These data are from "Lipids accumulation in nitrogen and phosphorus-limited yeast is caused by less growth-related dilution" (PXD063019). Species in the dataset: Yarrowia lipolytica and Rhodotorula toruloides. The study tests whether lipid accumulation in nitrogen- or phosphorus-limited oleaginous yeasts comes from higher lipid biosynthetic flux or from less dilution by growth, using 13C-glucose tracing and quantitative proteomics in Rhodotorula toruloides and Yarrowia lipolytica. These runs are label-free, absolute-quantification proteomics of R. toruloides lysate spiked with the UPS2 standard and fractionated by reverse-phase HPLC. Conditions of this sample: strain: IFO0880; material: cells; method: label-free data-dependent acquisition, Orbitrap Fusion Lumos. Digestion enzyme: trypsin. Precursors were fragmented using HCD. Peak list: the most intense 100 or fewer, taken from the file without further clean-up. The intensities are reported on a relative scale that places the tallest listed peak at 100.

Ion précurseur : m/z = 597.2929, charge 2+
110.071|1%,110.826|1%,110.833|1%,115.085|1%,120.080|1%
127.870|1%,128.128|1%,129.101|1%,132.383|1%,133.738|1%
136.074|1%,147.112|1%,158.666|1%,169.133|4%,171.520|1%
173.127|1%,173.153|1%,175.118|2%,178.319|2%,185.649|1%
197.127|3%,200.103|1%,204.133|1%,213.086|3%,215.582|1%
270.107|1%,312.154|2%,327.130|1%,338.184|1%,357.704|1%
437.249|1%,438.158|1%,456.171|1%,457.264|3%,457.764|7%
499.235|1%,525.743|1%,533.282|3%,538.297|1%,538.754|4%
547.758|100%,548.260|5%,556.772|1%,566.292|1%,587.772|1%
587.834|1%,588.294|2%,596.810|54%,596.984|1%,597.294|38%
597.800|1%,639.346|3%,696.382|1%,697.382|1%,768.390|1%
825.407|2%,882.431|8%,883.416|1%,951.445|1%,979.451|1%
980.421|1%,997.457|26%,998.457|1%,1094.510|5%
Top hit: VPDGGETTVYR
Est. probability: 0.99
Other candidates: -
PTMs: none
Chemical formula: C51H80N14O19
Theoretical neutral mass: 1192.5724 Da
Error: -1.0 ppm
Order not fixed by the main ion series: none
Ions assigned:
y10^2: 547.758
prec^2: 597.294
y9: 997.457
y8: 882.431
y10: 1094.510
y10^2 M+1: 548.260
a2: 169.133
y10-18^2: 538.754
y5: 639.346
b2: 197.127
int. PD: 213.086
y1: 175.118
y7: 825.407
b3: 312.154
y9-18: 979.451
Imm-Y: 136.074
prec^2 M+1: 597.800
y4: 538.297
y9 M+1: 998.457
y6: 768.390
y2: 338.184
y9^2: 499.235
int. PDGGE: 456.171
y3: 437.249
y9-17: 980.421
int. PDG: 270.107
int. PDGG: 327.130